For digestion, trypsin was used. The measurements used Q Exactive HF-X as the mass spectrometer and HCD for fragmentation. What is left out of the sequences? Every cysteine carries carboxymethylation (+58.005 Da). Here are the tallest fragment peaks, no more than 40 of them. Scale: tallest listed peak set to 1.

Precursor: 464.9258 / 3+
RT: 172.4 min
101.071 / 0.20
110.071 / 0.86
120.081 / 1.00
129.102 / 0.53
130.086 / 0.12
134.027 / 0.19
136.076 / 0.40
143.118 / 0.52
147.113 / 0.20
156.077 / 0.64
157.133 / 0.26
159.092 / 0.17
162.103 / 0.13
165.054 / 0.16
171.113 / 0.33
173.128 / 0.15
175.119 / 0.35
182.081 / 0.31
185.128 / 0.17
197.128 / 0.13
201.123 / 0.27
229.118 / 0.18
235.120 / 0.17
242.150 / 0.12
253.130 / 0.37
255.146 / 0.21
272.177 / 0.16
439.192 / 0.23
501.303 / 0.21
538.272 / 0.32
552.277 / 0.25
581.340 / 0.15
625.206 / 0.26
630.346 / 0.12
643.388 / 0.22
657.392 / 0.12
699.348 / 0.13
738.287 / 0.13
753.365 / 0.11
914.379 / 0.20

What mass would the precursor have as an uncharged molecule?
(m/z − 1.00728) × 3 = 1391.756 Da.

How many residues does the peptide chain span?
12 residues in total.

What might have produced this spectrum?
HSDVLFLTVKPH (99%)

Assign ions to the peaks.
immonium H (110.071) | immonium F (120.081) | y1 (156.077) | y2-H2O (235.120) | y2 (253.130) | b4 (439.192) | b5 (552.277) | y5 (581.340) | b6 (699.348)

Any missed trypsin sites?
None present.

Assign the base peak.
The ion observed at m/z 120.081 is immonium F. It represents the immonium ion of phenylalanine.